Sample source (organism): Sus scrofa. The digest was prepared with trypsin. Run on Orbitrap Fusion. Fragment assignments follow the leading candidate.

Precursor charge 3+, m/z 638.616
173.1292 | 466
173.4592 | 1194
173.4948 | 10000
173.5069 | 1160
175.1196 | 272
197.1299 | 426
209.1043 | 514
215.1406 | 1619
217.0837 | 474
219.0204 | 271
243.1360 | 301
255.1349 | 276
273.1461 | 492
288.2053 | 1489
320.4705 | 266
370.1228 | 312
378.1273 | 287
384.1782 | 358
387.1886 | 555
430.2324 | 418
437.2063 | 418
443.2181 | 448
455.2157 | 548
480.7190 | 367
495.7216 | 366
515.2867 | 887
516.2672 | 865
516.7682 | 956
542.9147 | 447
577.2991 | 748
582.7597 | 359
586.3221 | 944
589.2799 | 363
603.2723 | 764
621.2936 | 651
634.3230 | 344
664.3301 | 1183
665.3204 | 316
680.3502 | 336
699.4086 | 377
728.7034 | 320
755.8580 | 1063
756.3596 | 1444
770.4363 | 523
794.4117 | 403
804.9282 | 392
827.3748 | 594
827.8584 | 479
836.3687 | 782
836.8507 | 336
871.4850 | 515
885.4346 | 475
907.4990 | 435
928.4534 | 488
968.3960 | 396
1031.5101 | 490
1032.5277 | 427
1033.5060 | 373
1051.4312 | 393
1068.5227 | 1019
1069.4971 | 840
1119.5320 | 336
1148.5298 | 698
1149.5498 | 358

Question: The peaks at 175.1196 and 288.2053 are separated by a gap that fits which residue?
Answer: Taking the difference yields 113.0857, in agreement with leucine or isoleucine (L/I), residue mass 113.0841.

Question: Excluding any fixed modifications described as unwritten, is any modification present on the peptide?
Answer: Yes, the peptide bears carboxymethylation on C3.

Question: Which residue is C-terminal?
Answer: R (arginine).

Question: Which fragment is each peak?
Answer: 215.1406 a2, 288.2053 y2, 756.3596 y14²⁺ M+1, 664.3301 y6, 755.8580 y14²⁺, 836.3687 y15²⁺, 577.2991 y5, 1148.5298 y10, 928.4534 y8, 827.8584 y15-NH3²⁺, 968.3960 b9-H2O, 243.1360 b2, 175.1196 y1

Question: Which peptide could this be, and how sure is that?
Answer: EIC(+58.01)PAGHGYTYSSSDIR
Confidence: 99%
Competing matches: none in contention

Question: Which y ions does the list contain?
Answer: y1, y2, y5, y6, y8, y10, y14 and y15.

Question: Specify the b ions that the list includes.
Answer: b2.

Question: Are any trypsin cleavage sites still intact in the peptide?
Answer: Missed cleavages: none.